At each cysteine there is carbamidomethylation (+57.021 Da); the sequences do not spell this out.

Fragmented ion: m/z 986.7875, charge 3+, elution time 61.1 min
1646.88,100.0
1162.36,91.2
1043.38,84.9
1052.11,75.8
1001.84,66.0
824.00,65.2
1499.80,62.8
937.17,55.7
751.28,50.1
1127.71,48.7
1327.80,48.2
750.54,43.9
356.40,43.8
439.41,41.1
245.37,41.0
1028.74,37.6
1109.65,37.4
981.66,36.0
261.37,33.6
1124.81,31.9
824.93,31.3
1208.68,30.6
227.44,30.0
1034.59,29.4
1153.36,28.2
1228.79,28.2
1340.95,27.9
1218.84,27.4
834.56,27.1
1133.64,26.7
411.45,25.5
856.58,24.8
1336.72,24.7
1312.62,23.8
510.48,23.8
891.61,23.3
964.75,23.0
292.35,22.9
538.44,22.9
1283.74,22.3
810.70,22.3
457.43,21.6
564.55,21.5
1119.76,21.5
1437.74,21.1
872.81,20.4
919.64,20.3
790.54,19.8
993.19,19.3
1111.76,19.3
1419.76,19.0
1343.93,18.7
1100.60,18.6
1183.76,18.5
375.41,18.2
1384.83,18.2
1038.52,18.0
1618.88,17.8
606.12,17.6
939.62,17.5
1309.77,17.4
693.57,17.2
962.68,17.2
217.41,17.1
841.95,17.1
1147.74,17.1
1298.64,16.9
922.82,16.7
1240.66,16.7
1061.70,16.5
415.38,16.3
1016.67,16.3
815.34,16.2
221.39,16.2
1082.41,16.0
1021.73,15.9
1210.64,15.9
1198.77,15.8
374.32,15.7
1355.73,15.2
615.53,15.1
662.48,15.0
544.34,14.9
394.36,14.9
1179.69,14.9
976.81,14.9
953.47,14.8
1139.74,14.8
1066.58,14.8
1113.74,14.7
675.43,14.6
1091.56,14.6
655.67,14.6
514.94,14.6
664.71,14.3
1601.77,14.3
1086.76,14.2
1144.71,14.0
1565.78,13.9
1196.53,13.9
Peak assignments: 292.35 b3, 394.36 y3, 439.41 b4, 514.94 b9^2+, 538.44 b5, 564.55 b10^2+, 664.71 b12^2+, 750.54 b14^2+, 824.00 b15^2+, 872.81 b16^2+, 891.61 b8, 937.17 b17^2+, 1001.84 b18^2+, 1028.74 b9, 1034.59 y18^2+, 1052.11 b19^2+, 1109.65 b10-18, 1124.81 b20-18^2+, 1127.71 b10, 1133.64 b20^2+, 1162.36 b21^2+, 1218.84 b22^2+, 1228.79 b11, 1309.77 b12-18, 1312.62 y11, 1327.80 b12, 1340.95 b24^2+, 1384.83 b13, 1499.80 b14, 1646.88 b15
Assignment: YGAFVKPQHVTVGDFPEETYGLEDEM
How sure: near certain
Modifications: none; Precursor error: -0.8 ppm; Share of listed intensity explained: 44%; From protein: Tubulin-folding cofactor B (TBCB, A0A6J0T9Z1); Protein positions: 219-244

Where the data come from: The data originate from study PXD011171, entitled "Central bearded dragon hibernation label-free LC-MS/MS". Taxonomy: Pogona vitticeps. Protein digestion was performed with trypsin. Data acquired on Orbitrap Fusion Lumos. MS2 resolution: low (0.5 m/z tolerance).